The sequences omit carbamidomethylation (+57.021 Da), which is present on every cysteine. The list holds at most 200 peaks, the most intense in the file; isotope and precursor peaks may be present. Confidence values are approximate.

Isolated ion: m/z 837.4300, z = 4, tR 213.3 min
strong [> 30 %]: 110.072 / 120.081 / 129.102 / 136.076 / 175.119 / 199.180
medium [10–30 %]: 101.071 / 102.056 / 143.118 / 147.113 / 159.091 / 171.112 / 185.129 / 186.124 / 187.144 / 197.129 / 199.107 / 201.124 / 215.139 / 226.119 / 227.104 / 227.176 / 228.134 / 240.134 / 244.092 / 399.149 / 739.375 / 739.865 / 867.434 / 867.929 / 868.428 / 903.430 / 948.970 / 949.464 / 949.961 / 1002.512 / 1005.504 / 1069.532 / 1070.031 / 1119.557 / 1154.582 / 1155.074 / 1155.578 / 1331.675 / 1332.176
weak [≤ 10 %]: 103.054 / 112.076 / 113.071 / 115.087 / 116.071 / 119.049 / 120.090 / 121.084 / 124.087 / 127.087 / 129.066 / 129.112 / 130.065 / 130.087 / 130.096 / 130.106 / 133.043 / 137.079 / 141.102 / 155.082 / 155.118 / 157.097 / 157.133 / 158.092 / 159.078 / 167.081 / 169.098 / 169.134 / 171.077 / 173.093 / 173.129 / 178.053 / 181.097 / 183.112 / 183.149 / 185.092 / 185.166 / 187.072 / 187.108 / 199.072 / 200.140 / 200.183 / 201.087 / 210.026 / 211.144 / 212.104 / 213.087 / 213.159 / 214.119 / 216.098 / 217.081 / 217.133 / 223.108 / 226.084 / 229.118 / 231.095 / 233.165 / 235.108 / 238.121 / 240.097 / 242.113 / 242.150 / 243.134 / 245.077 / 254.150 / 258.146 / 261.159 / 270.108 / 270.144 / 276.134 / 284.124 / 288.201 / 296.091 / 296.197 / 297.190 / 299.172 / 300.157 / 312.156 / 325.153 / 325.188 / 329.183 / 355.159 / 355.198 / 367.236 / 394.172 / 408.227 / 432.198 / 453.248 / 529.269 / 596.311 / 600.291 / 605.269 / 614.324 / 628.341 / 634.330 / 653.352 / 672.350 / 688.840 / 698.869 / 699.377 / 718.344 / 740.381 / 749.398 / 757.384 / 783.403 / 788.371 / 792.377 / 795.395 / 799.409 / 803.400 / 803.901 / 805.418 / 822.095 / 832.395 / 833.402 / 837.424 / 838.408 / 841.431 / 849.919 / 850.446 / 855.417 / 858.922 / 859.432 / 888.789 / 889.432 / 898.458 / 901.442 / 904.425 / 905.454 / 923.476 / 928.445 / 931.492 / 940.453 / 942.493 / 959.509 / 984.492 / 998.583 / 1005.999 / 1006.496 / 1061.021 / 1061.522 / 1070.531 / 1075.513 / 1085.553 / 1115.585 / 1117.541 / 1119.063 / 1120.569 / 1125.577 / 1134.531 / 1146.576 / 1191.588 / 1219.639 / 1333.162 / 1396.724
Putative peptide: LIEN[Deamidated]VDPEKAVQLYQQTANVFENEERLR
Certainty: 0.65
Other contenders: LIENVDPEKAVQLYQQTANVFENEERLR picked at isotope +1 (confidence 0.25)
Organism: Homo sapiens
Explained peaks for the first candidate:
ion	m/z
y1	175.12
y2	288.20
y9	1191.59
y9²⁺	596.31
y11²⁺	688.84
y12²⁺	739.38
y13²⁺	803.40
y14²⁺	867.43
y15²⁺	948.97
y16²⁺	1005.50
y17²⁺	1069.53
y18²⁺	1119.06
y19²⁺	1154.58
y22²⁺	1331.68
b2	227.18
y1-NH3	158.09
y6-NH3	799.41
y7-NH3	928.45
y8-NH3	1075.51
y14-NH3²⁺	858.92
y15-NH3²⁺	940.45
y17-NH3²⁺	1061.02
b20-NH3²⁺	1119.56
a2	199.18
parent⁴⁺	837.42
internal AVQ	299.17
internal VDP	312.16
internal EKA	329.18
internal PEK	355.20
imm(Q)	101.07
imm(E)	102.06
imm(F)	120.08
imm(R)	129.11
imm(Y)	136.08
imm(F) isotope	121.08
imm(Y) isotope	137.08
a2 isotope	200.18
y13²⁺ isotope	803.90
y14²⁺ isotope	867.93
y14²⁺ 2nd isotope	868.43
y15²⁺ isotope	949.46
y15²⁺ 2nd isotope	949.96
y16²⁺ isotope	1006.00
y16²⁺ 2nd isotope	1006.50
y17-NH3²⁺ isotope	1061.52
y17²⁺ isotope	1070.03
y17²⁺ 2nd isotope	1070.53
y19²⁺ isotope	1155.07
y19²⁺ 2nd isotope	1155.58
y22²⁺ isotope	1332.18

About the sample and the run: Taxonomy: Homo sapiens. Recorded for this sample: material: peripheral blood mononuclear cells; treatment: inflammatory stimulation; extract: cytoplasmic protein fraction; method: Q Exactive, shotgun LC-MS/MS. The sample was digested using trypsin. Fragment ions were generated by HCD.